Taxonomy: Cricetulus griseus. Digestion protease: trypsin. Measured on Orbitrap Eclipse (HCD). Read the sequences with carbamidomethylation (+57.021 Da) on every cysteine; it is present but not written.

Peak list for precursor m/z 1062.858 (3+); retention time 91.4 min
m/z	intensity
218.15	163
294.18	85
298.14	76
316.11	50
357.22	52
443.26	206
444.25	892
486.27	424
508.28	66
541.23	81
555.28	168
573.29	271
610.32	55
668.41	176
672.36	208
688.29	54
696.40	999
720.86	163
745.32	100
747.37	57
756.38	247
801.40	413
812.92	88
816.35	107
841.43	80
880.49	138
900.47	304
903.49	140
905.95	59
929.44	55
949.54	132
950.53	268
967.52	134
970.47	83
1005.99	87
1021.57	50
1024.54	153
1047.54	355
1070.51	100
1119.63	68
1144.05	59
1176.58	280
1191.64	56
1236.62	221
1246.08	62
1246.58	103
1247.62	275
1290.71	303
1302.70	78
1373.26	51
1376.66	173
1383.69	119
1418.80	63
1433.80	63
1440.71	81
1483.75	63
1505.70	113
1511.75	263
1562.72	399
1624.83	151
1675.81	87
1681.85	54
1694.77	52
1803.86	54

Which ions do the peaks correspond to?
y2 = 218.15, y4 = 444.25, y5 = 573.29, y6 = 672.36, y7 = 801.40, y8 = 900.47, y9 = 1047.54, y10 = 1176.58, y11 = 1247.62, y12 = 1376.66, y13 = 1505.70, y14 = 1562.72, y15 = 1675.81, y17 = 1803.86, y24 2+ = 1246.08, b3 = 357.22, b4 = 486.27, b6 = 696.40, b8 = 880.49, b9 = 967.52, b10 = 1024.54, b12 = 1236.62, b13 = 1383.69, b14 = 1440.71, b14 2+ = 720.86, b15 = 1511.75, b15 2+ = 756.38, b16 = 1624.83, b16 2+ = 812.92, b17 = 1681.85, b17 2+ = 841.43, b18 2+ = 905.95, b19 2+ = 970.47, b20 2+ = 1005.99, b21 2+ = 1070.51, b22 2+ = 1144.05, y5-H2O = 555.28, b15-H2O 2+ = 747.37, a6 = 668.41, a15 = 1483.75, internal PEA = 298.14, internal GEE = 316.11, internal PSSGPD = 541.23, y24 2+ iso1 = 1246.58

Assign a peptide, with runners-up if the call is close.
RSLEPLPSSGPDFGALGEEAEFVEVEPEAK, 0.99

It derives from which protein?
Sorting and assembly machinery component 50 homolog (Samm50, A0A9J7JBV5), residues 7 to 36.

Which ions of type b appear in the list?
b3, b4, b6, b8, b9, b10, b12, b13, b14, b15, b16, b17, b18, b19, b20, b21 and b22.

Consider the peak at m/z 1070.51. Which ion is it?
mz=1070.51; ion=b21 2+; description=the first 21 residues (RSLEPLPSSGPDFGALGEEAE), charge 2+